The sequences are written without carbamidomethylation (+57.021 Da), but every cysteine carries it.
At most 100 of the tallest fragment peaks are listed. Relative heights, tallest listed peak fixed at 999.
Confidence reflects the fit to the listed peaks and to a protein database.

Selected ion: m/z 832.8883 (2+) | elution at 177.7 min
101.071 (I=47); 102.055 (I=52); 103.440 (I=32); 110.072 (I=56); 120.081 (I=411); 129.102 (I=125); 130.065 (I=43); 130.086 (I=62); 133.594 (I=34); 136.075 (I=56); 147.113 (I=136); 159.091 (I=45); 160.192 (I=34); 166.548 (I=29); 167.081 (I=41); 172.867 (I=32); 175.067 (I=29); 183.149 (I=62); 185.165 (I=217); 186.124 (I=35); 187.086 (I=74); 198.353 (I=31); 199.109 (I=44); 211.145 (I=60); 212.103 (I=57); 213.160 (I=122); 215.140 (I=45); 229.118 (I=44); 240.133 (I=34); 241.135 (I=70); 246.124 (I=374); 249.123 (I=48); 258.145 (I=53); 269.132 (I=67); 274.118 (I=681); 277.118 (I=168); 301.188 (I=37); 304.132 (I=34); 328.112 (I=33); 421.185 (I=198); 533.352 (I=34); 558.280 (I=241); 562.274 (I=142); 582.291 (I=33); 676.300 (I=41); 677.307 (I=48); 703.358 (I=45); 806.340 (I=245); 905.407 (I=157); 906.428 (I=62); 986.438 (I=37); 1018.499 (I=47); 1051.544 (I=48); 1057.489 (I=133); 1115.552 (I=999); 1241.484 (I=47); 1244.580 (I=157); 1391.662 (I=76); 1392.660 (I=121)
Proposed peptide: SWFEPLVEDMQRQ
Confidence: firm, 99%
Could also be: n/a
Calculated mass: 1663.7664 Da
Mass error: -2.6 ppm
Explained intensity: 73%
Species: Homo sapiens
Identified fragments:
- 101.071: immonium Q
- 102.055: immonium E
- 120.081: immonium F
- 159.091: immonium W
- 183.149: internal PL-28
- 185.165: internal LV-28
- 211.145: internal PL
- 213.160: internal LV
- 229.118: internal VE
- 246.124: a_2
- 249.123: internal FE-28
- 274.118: b_2
- 277.118: internal FE
- 421.185: b_3
- 558.280: y_9^2+
- 562.274: y_4
- 677.307: y_5
- 806.340: y_6
- 905.407: y_7
- 1018.499: y_8
- 1115.552: y_9
- 1244.580: y_10
- 1391.662: y_11
- 1392.660: y_11 isotope

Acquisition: Species sampled: Homo sapiens. Peptide fragmentation: HCD.